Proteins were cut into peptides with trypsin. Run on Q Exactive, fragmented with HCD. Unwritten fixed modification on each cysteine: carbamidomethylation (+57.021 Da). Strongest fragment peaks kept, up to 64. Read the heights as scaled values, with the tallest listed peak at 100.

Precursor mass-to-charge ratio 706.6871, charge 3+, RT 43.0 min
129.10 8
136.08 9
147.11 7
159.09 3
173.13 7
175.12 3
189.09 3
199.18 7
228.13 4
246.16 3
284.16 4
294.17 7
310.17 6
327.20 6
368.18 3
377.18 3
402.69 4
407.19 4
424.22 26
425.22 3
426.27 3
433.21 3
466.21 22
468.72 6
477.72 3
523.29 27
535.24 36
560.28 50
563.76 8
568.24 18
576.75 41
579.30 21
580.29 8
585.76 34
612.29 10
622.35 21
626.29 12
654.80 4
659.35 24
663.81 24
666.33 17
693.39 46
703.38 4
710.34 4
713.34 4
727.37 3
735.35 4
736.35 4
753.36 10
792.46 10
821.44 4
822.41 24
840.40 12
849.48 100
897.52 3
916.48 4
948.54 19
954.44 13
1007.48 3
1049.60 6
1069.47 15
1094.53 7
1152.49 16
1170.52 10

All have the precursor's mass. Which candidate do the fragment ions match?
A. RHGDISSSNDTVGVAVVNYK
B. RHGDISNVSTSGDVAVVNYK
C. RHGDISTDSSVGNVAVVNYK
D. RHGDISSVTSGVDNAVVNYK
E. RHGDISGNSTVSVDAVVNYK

Best fit: A
Count the b and y ions that match: 25 for A, 13 for B, 13 for C, 13 for D and 11 for E.

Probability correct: 0.99
Fragment ions:
147.11: y1
310.17: y2
424.22: y3
523.29: y4
622.35: y5
693.39: y6
792.46: y7
849.48: y8
948.54: y9
1049.60: y10
294.17: b2
466.21: b4
579.30: b5
666.33: b6
753.36: b7
377.18: b7++
840.40: b8
954.44: b9
477.72: b9++
1069.47: b10
535.24: b10++
1170.52: b11
585.76: b11++
663.81: b13++
713.34: b14++
129.10: y1-H2O
407.19: y3-NH3
735.35: b7-H2O
368.18: b7-H2O++
468.72: b9-H2O++
1152.49: b11-H2O
576.75: b11-H2O++
626.29: b12-H2O++
654.80: b13-H2O++
228.13: int GVA
327.20: int VGVA
136.08: Y immonium